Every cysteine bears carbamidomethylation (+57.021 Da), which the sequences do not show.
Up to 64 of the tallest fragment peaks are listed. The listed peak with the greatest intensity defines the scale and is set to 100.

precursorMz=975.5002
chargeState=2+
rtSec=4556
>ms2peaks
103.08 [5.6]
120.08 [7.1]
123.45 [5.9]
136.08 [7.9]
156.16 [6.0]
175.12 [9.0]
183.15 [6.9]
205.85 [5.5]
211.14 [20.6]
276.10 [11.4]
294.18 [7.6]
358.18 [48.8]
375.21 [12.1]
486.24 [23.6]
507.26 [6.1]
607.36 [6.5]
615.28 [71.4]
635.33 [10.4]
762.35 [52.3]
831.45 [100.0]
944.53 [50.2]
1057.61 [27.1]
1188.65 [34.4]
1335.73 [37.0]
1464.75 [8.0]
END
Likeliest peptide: (+26.02)-LAM(+15.99)QEFMILPVGAANFR 0.90
Modifications: an acetaldehyde adduct on the N-terminus and oxidation on M3 | Precursor error: -2.3 ppm | Explained intensity: 91% | Organism: Homo sapiens | Observed mass: 1948.986 Da | Stretches of unproven order: L1-A2, P10-V11, G12-A13, A14-F16
Peak assignments: 120.08 -> Imm-F, 175.12 -> y1, 183.15 -> a2, 211.14 -> b2, 276.10 -> int(M(+15.99)Q), 294.18 -> b3-CH4SO, 358.18 -> b3, 486.24 -> b4, 507.26 -> y4, 615.28 -> b5, 635.33 -> y6, 762.35 -> b6, 831.45 -> y8, 944.53 -> y9, 1057.61 -> y10, 1188.65 -> y11, 1335.73 -> y12, 1464.75 -> y13

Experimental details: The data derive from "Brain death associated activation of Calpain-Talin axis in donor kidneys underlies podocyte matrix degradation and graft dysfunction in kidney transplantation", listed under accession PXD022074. The sample was obtained from Homo sapiens. Sample details: run type: fraction series; material: kidney cortex biopsy, pooled; fraction: gel slice 14. The peptides come from proteins digested with trypsin. The spectra were recorded on Q Exactive HF.